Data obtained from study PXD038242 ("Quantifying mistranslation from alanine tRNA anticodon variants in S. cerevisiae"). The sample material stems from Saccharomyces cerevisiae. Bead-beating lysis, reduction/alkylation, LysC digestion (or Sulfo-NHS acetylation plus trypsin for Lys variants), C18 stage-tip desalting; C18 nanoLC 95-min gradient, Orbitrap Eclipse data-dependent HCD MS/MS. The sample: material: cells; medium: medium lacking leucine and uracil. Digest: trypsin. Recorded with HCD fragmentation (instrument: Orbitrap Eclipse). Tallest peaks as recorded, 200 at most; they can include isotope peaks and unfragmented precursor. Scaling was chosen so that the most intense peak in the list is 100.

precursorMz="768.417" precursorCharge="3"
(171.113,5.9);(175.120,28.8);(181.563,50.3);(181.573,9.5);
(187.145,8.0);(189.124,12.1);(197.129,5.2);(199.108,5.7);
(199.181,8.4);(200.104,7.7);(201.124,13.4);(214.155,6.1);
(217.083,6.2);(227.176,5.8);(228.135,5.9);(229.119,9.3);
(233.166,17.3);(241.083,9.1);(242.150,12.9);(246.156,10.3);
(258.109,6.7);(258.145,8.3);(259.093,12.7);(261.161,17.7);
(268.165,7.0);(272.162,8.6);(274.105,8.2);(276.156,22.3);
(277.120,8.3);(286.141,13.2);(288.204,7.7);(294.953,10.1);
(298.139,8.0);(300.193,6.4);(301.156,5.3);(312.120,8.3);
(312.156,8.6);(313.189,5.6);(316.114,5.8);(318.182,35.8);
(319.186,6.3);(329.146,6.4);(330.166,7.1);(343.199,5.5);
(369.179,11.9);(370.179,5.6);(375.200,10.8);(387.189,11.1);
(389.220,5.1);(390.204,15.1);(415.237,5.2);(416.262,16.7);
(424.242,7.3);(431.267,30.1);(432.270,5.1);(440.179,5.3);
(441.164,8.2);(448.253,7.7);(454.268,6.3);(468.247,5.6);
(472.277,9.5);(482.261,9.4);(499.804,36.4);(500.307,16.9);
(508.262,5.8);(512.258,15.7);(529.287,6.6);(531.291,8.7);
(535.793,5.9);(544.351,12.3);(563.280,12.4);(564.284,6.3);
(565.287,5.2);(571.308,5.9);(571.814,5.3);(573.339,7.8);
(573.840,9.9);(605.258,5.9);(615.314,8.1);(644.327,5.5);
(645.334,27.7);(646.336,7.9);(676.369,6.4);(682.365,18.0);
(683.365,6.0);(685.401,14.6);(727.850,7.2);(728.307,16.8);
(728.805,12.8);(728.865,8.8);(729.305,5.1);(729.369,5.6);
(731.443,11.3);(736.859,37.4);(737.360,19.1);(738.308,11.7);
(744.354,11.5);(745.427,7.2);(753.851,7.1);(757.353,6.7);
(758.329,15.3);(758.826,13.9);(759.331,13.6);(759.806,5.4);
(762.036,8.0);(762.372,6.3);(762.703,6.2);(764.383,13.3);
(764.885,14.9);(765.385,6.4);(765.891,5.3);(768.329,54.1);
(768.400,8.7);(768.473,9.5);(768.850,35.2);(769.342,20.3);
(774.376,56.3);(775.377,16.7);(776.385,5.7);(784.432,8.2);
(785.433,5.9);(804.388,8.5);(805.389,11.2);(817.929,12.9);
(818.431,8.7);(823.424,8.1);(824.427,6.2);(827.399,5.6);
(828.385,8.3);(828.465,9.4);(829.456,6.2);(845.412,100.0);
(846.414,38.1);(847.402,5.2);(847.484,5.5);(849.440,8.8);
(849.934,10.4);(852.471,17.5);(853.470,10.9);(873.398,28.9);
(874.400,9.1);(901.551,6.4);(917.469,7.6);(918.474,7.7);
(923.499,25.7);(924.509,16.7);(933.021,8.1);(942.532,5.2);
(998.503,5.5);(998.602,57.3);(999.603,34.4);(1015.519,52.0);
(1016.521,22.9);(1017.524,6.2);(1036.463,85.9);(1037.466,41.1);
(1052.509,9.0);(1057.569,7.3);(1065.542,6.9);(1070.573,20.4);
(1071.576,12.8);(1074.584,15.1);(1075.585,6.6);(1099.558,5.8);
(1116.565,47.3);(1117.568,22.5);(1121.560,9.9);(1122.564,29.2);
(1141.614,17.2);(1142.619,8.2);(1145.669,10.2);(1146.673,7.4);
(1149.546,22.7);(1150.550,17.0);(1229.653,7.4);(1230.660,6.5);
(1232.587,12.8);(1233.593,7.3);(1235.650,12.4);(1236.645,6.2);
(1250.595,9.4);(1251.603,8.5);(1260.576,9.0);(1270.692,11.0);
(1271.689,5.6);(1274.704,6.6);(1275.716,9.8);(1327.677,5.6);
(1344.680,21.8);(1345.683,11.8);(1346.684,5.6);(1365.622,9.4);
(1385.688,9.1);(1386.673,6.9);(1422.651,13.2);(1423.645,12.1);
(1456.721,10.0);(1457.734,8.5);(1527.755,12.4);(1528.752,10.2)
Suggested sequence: FK[Acetyl]LLSNTLDLTK[Acetyl]AENDQLR [very likely, 90%]
Modified residues: acetylation on K2 and acetylation on K12
Matched intensity: 27%
Source protein: Protein MLP1 (MLP1, Q02455)
Residues: 693-711
Neutral mass: 2302.229 Da
Order not fixed by the main ion series: F1-K2, S5-N6, T7-L8
Peak labels:
175.12	y1
288.20	y2
301.16	b2-NH3
312.16	int(TLD-H2O)
318.18	b2
319.19	b2 13C
330.17	int(TLD)
343.20	int(TK[Acetyl]A)
416.26	y3
431.27	b3
432.27	b3 13C
508.26	y8(2+)
529.29	b9-NH3(2+)
531.29	y4
544.35	b4
645.33	y5
646.34	y5 13C
745.43	b6
757.35	y6-NH3
774.38	y6
775.38	y6 13C
776.39	y6 13C2
827.40	y7-H2O
828.39	y7-NH3
828.47	b7-H2O
845.41	y7
846.41	y7 13C
942.53	b8-NH3
998.50	y8-NH3
1015.52	y8
1016.52	y8 13C
1017.52	y8 13C2
1057.57	b9-NH3
1074.58	b9
1075.59	b9 13C
1116.57	y9
1117.57	y9 13C
1229.65	y10
1230.66	y10 13C
1344.68	y11
1345.68	y11 13C
1346.68	y11 13C2